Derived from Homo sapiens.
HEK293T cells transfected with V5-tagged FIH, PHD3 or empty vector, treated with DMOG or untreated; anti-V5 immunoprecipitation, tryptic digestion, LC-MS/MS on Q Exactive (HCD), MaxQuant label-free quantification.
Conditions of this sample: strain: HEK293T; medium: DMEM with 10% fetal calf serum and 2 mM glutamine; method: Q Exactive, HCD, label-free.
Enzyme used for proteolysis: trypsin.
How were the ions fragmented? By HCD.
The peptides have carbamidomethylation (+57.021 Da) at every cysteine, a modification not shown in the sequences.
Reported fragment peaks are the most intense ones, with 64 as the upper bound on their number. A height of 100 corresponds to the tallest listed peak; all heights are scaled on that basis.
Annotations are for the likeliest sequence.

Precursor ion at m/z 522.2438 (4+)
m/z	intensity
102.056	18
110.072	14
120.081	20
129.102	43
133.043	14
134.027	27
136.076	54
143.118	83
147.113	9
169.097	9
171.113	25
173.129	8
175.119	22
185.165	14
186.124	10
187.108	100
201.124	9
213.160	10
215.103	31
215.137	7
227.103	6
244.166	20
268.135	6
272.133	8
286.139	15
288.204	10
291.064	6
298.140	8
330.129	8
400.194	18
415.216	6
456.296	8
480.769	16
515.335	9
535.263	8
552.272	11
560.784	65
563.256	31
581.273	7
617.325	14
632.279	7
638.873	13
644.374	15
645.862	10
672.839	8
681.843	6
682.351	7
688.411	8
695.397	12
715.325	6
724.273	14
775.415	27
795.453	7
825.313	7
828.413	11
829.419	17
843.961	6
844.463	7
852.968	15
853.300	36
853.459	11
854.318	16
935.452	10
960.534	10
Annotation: 175.119 is y1 +R, 288.204 is y2 +L, 515.335 is y4 +NL, 644.374 is y5 +E, 775.415 is y6 +M, 960.534 is y8 +GK, 480.769 is y8^2, 560.784 is y9^2 +C, 617.325 is y10^2 +L, 681.843 is y11^2 +E, 272.133 is b2 +DR, 724.273 is b5 +Q[Deamidated]YC, 552.272 is y9-NH3^2, 672.839 is y11-H2O^2, 102.056 is immonium E, 133.043 is immonium C(cam), 136.076 is immonium Y, 682.351 is y11^2 M+1
Candidate: DRQ[Deamidated]YCELCGKMENLLR (leaning, 80%) / DRQYCELCGKMENLLR with an M+1 precursor (doubtful, 20%)
From protein: Egl nine homolog 1 (EGLN1, Q9GZT9) | Protein positions: 17-32 | Organism: Homo sapiens | Observed mass: 2084.946 Da